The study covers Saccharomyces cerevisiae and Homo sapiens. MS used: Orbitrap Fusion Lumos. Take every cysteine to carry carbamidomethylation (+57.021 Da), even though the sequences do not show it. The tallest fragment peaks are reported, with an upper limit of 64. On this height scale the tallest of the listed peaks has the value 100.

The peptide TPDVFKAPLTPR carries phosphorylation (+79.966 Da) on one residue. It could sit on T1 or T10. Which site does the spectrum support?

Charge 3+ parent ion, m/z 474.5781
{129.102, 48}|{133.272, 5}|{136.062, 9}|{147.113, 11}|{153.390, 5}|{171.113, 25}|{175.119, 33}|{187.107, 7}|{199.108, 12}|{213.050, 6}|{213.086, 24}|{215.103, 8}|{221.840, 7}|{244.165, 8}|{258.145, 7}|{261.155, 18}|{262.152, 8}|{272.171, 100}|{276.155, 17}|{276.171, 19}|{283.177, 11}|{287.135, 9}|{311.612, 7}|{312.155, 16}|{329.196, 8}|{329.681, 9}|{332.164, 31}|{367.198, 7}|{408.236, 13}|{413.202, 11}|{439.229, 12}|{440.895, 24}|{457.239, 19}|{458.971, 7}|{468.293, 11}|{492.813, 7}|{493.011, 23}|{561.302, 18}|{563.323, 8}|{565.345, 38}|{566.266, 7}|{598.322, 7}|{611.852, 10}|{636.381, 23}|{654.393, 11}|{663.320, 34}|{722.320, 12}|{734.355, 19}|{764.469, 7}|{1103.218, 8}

The modification must be on T10, not on T1, to fit y5++ at 332.164, y5+ at 663.320 and y6+ at 734.355. The site turns out to be T10: TPDVFKAPLT[Phospho]PR.

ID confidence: near certain
Assigned peaks:
  171.113 a2+
  175.119 y1+
  187.107 int(DV-CO)
  199.108 b2+
  213.086 int(PD)
  215.103 int(DV)
  272.171 y2+
  276.171 int(FK)
  283.177 y5-H3PO4++
  312.155 int(PDV)
  332.164 y5++
  413.202 b4+
  440.895 y11+++
  468.293 y4-H3PO4+
  563.323 y10-H3PO4++
  565.345 y5-H3PO4+
  566.266 y4+
  611.852 y11-H3PO4++
  636.381 y6-H3PO4+
  663.320 y5+
  734.355 y6+
  764.469 y7-H3PO4+